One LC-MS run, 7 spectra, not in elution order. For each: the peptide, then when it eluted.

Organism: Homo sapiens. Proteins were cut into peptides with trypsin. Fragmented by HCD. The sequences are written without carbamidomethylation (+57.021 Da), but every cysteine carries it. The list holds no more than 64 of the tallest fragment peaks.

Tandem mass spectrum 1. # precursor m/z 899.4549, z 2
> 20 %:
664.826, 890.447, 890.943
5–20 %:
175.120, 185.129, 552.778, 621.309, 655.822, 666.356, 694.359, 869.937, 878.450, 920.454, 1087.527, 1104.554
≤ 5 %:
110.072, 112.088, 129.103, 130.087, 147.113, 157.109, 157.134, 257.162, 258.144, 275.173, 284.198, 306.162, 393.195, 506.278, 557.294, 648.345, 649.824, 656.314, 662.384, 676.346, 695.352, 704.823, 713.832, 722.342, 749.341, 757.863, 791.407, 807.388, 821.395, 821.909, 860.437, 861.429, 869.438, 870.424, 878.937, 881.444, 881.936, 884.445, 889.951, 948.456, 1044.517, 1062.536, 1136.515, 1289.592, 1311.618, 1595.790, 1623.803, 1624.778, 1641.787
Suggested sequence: ALVADSHPESERISMR (prob. 0.99)
Annotated peaks: 175.12: y1 +R | 306.16: y2 +M | 393.20: y3 +S | 506.28: y4 +I | 662.38: y5 +R | 878.45: y7 +SE | 1104.55: y9 +PE | 552.78: y9^2+ | 621.31: y10^2+ +H | 664.83: y11^2+ +S | 722.34: y12^2+ +D | 757.86: y13^2+ +A | 807.39: y14^2+ +V | 185.13: b2 +AL | 284.20: b3 +V | 557.29: b6 +ADS | 694.36: b7 +H | 791.41: b8 +P | 920.45: b9 +E | 1136.52: b11 +SE | 1623.80: b15 | 157.11: y1-18 | 860.44: y7-18 | 861.43: y7-17 | 1087.53: y9-17 | 1311.62: y11-17 | 655.82: y11-18^2+ | 656.31: y11-17^2+ | 713.83: y12-17^2+ | 749.34: y13-17^2+ | 1595.79: y14-18 | 676.35: b7-18 | 157.13: a2 | 666.36: a7 | 890.45: prec-18^2+ | 890.94: prec-17^2+ | 110.07: immonium H | 112.09: immonium R-17
Recorded at 50.2 min

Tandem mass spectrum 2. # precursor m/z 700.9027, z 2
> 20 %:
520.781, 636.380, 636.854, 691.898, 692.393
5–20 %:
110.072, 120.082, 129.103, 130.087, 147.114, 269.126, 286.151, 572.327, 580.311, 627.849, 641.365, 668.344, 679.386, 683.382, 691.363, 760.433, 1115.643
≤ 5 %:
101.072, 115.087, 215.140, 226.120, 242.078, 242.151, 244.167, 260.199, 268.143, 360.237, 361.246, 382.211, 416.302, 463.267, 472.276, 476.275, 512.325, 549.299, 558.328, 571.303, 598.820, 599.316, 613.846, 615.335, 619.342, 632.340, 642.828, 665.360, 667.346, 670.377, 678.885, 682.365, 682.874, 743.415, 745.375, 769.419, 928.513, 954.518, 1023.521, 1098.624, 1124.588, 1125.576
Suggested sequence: ERLIEQRDTLK (prob. 0.99)
Annotated peaks: 147.11: y1 +K | 260.20: y2 +L | 361.25: y3 +T | 476.28: y4 +D | 760.43: y6 +QR | 1115.64: y9 +LIE | 558.33: y9^2+ | 636.38: y10^2+ +R | 286.15: b2 +ER | 512.33: b4 +LI | 641.37: b5 +E | 769.42: b6 +Q | 463.27: b7^2+ +R | 520.78: b8^2+ +D | 571.30: b9^2+ +T | 627.85: b10^2+ +L | 129.10: y1-18 | 130.09: y1-17 | 743.42: y6-17 | 1098.62: y9-17 | 268.14: b2-18 | 269.13: b2-17 | 382.21: b3-17 | 1023.52: b8-17 | 1124.59: b9-17 | 619.34: b10-17^2+ | 691.90: prec-18^2+ | 692.39: prec-17^2+ | 215.14: int. TL | 101.07: immonium Q
Recorded at 27.3 min

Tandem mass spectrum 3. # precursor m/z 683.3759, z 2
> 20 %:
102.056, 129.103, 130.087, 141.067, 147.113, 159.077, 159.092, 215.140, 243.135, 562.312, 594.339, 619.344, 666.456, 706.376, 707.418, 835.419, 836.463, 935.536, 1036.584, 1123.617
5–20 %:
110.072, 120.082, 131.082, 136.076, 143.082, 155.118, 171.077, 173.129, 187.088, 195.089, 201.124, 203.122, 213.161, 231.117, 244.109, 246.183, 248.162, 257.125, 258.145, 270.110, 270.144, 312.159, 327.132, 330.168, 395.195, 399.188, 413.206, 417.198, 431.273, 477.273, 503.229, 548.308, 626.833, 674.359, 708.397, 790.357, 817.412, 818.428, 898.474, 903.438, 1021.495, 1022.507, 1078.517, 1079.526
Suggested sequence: LESTVEIYRQK (prob. 0.99)
Annotated peaks: 147.11: y1 +K | 431.27: y3 +RQ | 594.34: y4 +Y | 707.42: y5 +I | 836.46: y6 +E | 935.54: y7 +V | 1036.58: y8 +T | 1123.62: y9 +S | 562.31: y9^2+ | 626.83: y10^2+ +E | 243.14: b2 +LE | 330.17: b3 +S | 129.10: y1-18 | 130.09: y1-17 | 258.15: y2-17 | 312.16: b3-18 | 413.21: b4-18 | 215.14: a2 | 173.13: int. TV-28 | 201.12: int. TV | 417.20: int. ESTV | 102.06: immonium E | 136.08: immonium Y
Recorded at 45.2 min

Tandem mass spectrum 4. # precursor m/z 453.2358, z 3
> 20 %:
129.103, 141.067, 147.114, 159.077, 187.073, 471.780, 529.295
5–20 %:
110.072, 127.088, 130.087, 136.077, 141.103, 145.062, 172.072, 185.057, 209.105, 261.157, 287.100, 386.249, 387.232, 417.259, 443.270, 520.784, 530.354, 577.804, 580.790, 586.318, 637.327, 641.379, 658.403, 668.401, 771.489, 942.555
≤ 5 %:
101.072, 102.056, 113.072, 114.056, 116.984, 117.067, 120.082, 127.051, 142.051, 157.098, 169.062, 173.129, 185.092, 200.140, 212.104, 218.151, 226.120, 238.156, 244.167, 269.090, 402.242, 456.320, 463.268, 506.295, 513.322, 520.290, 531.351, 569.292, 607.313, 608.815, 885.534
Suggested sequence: DANN[Deamidated]GNLQLRNK (prob. 0.99)
Annotated peaks: 147.11: y1 +K | 261.16: y2 +N | 417.26: y3 +R | 658.40: y5 +QL | 771.49: y6 +L | 386.25: y6^2+ | 885.53: y7 +N | 443.27: y7^2+ | 942.56: y8 +G | 471.78: y8^2+ | 529.30: y9^2+ +N[Deamidated] | 586.32: y10^2+ +N | 187.07: b2 +DA | 129.10: y1-18 | 130.09: y1-17 | 513.32: y4-17 | 641.38: y5-17 | 463.27: y8-17^2+ | 520.78: y9-17^2+ | 577.80: y10-17^2+ | 169.06: b2-18 | 159.08: a2 | 172.07: int. GN | 287.10: int. NN[Deamidated]G | 101.07: immonium Q
Recorded at 22.8 min

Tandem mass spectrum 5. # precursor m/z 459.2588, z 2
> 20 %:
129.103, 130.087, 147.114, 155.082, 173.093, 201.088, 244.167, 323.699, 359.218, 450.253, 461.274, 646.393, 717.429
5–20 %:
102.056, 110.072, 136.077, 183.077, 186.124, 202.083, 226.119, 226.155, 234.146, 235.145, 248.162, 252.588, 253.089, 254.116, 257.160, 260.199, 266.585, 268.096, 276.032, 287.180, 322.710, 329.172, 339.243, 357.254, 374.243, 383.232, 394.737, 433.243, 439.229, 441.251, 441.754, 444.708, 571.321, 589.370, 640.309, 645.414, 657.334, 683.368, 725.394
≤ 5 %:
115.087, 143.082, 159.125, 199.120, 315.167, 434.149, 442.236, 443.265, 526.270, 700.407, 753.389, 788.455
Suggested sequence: EAAGKSNLK (prob. 0.99)
Annotated peaks: 147.11: y1 +K | 260.20: y2 +L | 374.24: y3 +N | 461.27: y4 +S | 589.37: y5 +K | 646.39: y6 +G | 323.70: y6^2+ | 717.43: y7 +A | 359.22: y7^2+ | 394.74: y8^2+ +A | 201.09: b2 +EA | 129.10: y1-18 | 130.09: y1-17 | 443.27: y4-18 | 700.41: y7-17 | 183.08: b2-18 | 254.12: b3-18 | 439.23: b5-18 | 526.27: b6-18 | 640.31: b7-18 | 753.39: b8-18 | 102.06: a1 | 173.09: a2 | 450.25: prec-18^2+ | 115.09: int. AA-28 | 143.08: int. AA | 186.12: int. GK | 202.08: int. SN | 257.16: int. AGK | 315.17: int. SNL
Recorded at 6.5 min

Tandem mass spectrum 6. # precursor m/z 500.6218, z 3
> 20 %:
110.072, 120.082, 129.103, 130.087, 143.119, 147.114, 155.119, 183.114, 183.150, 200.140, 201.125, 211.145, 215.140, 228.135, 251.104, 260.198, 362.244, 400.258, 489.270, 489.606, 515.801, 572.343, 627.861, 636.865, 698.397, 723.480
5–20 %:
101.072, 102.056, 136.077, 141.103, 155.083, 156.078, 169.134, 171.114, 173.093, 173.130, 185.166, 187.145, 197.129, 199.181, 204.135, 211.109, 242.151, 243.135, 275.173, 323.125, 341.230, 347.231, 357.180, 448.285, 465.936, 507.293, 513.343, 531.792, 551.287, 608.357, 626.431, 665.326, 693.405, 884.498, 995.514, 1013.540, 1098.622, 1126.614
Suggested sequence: NLELPRLSETSIK (prob. 0.99)
Annotated peaks: 147.11: y1 +K | 260.20: y2 +I | 347.23: y3 +S | 515.80: y9^2+ | 572.34: y10^2+ +L | 636.87: y11^2+ +E | 693.41: y12^2+ +L | 228.14: b2 +NL | 357.18: b3 +E | 129.10: y1-18 | 130.09: y1-17 | 507.29: y9-17^2+ | 627.86: y11-18^2+ | 211.11: b2-17 | 200.14: a2 | 102.06: immonium E
Recorded at 110.3 min

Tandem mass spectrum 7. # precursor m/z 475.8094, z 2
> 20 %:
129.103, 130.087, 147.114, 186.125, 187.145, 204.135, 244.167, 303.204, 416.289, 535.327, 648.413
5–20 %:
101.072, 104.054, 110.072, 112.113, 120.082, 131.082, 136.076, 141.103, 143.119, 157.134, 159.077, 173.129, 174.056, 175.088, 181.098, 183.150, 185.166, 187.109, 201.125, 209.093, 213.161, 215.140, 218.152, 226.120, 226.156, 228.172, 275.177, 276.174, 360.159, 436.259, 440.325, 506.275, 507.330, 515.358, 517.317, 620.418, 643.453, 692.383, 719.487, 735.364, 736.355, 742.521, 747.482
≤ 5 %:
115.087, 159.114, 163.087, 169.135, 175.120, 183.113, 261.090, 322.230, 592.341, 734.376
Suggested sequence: [Gln->pyro-Glu]-QPVKVLVGK (prob. 0.99)
Annotated peaks: 147.11: y1 +K | 204.14: y2 +G | 303.20: y3 +V | 416.29: y4 +L | 515.36: y5 +V | 643.45: y6 +K | 322.23: y6^2+ | 742.52: y7 +V | 209.09: b2 +[Gln->pyro-Glu]-QP | 436.26: b4 +VK | 535.33: b5 +V | 648.41: b6 +L | 747.48: b7 +V | 129.10: y1-18 | 130.09: y1-17 | 186.13: y2-18 | 187.11: y2-17 | 517.32: b5-18 | 181.10: a2 | 507.33: a5 | 620.42: a6 | 719.49: a7 | 185.17: int. VL-28 | 213.16: int. VL | 228.17: int. VK | 440.33: int. VKVL | 101.07: immonium Q
Recorded at 74.8 min